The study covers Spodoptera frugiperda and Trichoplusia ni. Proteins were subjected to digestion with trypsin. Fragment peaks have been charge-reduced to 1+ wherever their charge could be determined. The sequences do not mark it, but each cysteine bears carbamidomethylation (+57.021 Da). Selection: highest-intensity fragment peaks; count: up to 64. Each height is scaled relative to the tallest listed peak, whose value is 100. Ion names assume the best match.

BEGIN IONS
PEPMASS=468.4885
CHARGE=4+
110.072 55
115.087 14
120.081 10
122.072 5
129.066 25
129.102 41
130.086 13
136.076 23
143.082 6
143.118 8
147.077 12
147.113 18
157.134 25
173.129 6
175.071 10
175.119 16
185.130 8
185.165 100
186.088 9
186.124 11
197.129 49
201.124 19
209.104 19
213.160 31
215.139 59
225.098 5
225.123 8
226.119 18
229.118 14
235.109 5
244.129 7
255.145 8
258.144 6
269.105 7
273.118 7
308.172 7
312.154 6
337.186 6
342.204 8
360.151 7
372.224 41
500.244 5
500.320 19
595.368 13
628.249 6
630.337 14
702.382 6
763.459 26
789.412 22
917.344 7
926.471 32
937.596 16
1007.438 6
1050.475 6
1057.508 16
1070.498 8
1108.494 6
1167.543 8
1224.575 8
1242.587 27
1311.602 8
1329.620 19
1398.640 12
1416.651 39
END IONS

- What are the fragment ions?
  - y1, 147.113
- y3, 372.224
- y4, 500.320
- y5(2+), 308.172
- y6, 702.382
- y7, 789.412
- y8, 926.471
- y9, 1057.508
- y11, 1242.587
- y12, 1329.620
- y13, 1416.651
- b2, 213.160
- b3, 342.204
- y1-H2O, 129.102
- y1-NH3, 130.086
- y2-NH3, 258.144
- y10-H2O, 1167.543
- y11-H2O, 1224.575
- y12-H2O, 1311.602
- y13-H2O, 1398.640
- a2, 185.165
- int SS-CO, 147.077
- int IS-CO, 173.129
- int SS, 175.071
- int GQ, 186.088
- int IS, 201.124
- int HS, 225.098
- int PQ, 226.119
- int VE, 229.118
- int DK, 244.129
- int MH, 269.105
- int SGQ, 273.118
- int SSGQ, 360.151
- Imm-H, 110.072

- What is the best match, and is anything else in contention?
  LVEISSGQMHSSDKPQK
Reliability: near certain
Competing matches: none close

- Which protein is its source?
  Uncharacterized protein LOC118269754 (LOC118269754, A0A9R0D5M1, Spodoptera frugiperda), residues 132 to 148; number of other genes with the same peptide: 1.

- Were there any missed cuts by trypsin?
  No.

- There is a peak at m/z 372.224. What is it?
  The identity of the m/z 372.224 peak is y3: the last 3 residues (PQK), charge 1+.